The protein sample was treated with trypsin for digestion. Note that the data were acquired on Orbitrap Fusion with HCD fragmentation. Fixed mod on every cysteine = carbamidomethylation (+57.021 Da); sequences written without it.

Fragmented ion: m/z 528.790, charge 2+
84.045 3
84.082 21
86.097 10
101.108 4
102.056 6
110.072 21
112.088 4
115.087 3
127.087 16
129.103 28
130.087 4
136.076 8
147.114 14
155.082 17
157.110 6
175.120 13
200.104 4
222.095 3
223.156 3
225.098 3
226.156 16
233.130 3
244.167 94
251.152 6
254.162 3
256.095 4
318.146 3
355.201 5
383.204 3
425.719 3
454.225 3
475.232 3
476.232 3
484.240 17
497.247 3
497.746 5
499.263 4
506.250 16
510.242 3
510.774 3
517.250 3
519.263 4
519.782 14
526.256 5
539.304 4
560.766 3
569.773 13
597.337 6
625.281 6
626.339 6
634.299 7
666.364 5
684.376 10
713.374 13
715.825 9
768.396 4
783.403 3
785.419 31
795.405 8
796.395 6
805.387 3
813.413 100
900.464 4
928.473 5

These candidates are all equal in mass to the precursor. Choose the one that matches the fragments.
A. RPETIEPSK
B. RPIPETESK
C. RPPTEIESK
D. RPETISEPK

Answer: D

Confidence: 99%
Fragment assignments: 84.05 = imm E-H2O | 84.08 = imm K-NH3 | 86.10 = imm L/I | 101.11 = imm K | 102.06 = imm E | 112.09 = imm R-NH3 | 129.10 = y1-H2O | 130.09 = y1-NH3 | 147.11 = y1 | 226.16 = y2-H2O | 244.17 = y2 | 254.16 = b2 | 355.20 = y3-H2O | 383.20 = b3 | 519.78 = prec-H2O++ | 597.34 = b5 | 666.36 = b6-H2O | 684.38 = b6 | 785.42 = a7 | 795.41 = b7-H2O | 796.40 = b7-NH3 | 813.41 = b7 | 900.46 = y8
Likely interfering peptide: GPYESGSGHSSGLGHR/3 at m/z 528.91, with 155.08 = b2 | 175.12 = y1 | 318.15 = b3 | 539.30 = y5 | 626.34 = y6 | 713.37 = y7